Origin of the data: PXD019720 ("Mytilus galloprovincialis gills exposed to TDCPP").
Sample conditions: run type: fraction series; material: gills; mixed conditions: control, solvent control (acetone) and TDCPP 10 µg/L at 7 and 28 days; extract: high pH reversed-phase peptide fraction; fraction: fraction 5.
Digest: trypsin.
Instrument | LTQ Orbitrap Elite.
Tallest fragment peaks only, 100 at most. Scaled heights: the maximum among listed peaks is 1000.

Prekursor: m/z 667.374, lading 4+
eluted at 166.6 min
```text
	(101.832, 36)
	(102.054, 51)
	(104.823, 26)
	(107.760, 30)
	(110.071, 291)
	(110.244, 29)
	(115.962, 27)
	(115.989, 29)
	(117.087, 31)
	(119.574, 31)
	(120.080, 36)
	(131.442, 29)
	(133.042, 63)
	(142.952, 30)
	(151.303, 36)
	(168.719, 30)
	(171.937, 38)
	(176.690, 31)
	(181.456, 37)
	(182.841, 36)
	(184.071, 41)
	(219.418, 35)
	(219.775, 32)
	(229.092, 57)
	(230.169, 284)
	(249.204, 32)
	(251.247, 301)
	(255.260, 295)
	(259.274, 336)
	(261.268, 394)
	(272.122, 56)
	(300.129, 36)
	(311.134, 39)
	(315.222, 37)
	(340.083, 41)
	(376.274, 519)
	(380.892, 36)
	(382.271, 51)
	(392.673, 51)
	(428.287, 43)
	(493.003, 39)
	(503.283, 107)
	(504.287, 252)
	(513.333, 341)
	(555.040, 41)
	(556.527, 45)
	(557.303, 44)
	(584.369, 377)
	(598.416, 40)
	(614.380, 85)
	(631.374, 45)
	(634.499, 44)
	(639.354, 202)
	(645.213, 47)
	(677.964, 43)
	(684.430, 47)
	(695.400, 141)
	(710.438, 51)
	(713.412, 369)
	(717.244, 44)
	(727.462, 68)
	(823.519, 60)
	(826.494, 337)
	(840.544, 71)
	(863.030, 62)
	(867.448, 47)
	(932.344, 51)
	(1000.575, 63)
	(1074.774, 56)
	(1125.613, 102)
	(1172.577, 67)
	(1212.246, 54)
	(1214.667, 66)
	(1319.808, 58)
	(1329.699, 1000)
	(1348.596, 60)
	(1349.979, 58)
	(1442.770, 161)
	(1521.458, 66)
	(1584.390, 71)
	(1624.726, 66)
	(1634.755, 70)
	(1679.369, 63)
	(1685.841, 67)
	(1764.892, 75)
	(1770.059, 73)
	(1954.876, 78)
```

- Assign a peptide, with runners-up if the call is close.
  [+229.1629]-RVEILC[+57.0215]VDDLVNNALEAHK[+229.1629]
Match probability: 99%

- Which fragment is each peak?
  376.274	y1
513.333	y2
584.369	y3
713.412	y4
826.494	y5
1125.613	y8
614.380	b3
727.462	b4
840.544	b5
1000.575	b6
1214.667	b8
1329.699	b9
1442.770	b10
695.400	y4-H2O
710.438	b4-NH3
823.519	b5-NH3
229.092	NN internal
300.129	NNA internal
102.054	immonium E
110.071	immonium H
133.042	immonium C(cam)
230.169	cleaved tag

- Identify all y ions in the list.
  y1, y2, y3, y4, y5 and y8.